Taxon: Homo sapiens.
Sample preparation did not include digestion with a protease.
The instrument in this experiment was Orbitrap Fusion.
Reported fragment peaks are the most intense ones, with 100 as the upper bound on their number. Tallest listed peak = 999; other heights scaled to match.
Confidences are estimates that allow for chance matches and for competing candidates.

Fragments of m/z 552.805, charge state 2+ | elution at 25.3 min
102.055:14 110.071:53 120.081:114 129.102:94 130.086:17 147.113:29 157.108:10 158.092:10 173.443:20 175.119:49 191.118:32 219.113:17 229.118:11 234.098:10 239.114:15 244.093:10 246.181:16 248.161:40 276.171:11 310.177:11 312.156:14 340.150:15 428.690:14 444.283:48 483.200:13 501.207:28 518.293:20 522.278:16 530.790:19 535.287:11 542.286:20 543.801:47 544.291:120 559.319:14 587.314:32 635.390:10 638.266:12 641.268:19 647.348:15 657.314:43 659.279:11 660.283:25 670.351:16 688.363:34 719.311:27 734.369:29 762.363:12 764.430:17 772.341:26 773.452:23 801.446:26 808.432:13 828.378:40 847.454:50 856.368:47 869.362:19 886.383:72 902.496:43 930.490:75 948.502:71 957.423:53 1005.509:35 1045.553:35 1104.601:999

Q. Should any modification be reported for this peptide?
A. No, there is none to report.

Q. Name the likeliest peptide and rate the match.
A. RTISETIER - 0.99

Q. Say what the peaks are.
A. 175.119: y1; 518.293: y4; 734.369: y6; 847.454: y7; 948.502: y8; 587.314: b5; 688.363: b6; 801.446: b7; 930.490: b8; 157.108: y1-H2O; 158.092: y1-NH3; 670.351: b6-H2O; 559.319: a5; 773.452: a7; 902.496: a8; 543.801: precursor-H2O 2+; 544.291: precursor-NH3 2+; 1104.601: precursor; 102.055: immonium E

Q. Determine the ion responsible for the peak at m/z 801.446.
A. The identity of the m/z 801.446 peak is b7: the first 7 residues (RTISETI), charge 1+.

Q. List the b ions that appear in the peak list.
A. b5, b6, b7 and b8.

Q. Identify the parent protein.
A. Threonine--tRNA ligase 1, cytoplasmic (TARS1, P26639), residues 699 to 707.